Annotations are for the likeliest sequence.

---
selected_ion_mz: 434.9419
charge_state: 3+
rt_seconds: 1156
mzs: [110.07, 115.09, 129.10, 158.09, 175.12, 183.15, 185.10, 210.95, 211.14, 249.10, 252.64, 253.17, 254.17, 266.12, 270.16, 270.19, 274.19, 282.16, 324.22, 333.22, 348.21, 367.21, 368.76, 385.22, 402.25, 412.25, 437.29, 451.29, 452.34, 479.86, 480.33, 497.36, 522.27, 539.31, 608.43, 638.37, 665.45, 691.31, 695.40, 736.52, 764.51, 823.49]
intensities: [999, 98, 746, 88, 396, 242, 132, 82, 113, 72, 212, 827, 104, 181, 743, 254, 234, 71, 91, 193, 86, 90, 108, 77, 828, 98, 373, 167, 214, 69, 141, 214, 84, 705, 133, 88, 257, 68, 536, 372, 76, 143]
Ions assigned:
| m/z | ion |
|---|---|
| 175.12 | y1 +R |
| 274.19 | y2 +V |
| 402.25 | y3 +Q |
| 539.31 | y4 +H |
| 270.16 | y4^2 |
| 638.37 | y5 +V |
| 695.40 | y6 +G |
| 348.21 | y6^2 |
| 823.49 | y7 +K |
| 412.25 | y7^2 |
| 270.19 | b2 +IR |
| 480.33 | b4 +PL |
| 608.43 | b5 +K |
| 665.45 | b6 +G |
| 333.22 | b6^2 |
| 764.51 | b7 +V |
| 451.29 | b8^2 +H |
| 158.09 | y1-17 |
| 385.22 | y3-17 |
| 522.27 | y4-17 |
| 253.17 | b2-17 |
| 324.22 | b6-18^2 |
| 452.34 | a4 |
| 736.52 | a7 |
| 183.15 | int PL-28 |
| 211.14 | int PL |
| 266.12 | int HQ |
| 110.07 | immonium H |
Proposed peptide: IRPLKGVHQVR
Confidence in the match: 0.99
Monoisotopic mass: 1301.8044 Da; Mass error: -0.4 ppm; Explained intensity: 77%; Bonds covered: 8 of 10; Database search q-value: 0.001; Taxon: Haloferax volcanii; Precursor neutral mass: 1301.804 Da; Residues the ladder does not order: I1-R2, P3-L4

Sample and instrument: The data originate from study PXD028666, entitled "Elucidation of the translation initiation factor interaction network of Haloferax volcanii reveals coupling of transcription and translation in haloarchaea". Sample organism: Haloferax volcanii. The digesting enzyme was trypsin. Spectra from LTQ Orbitrap Velos, fragmentation method HCD.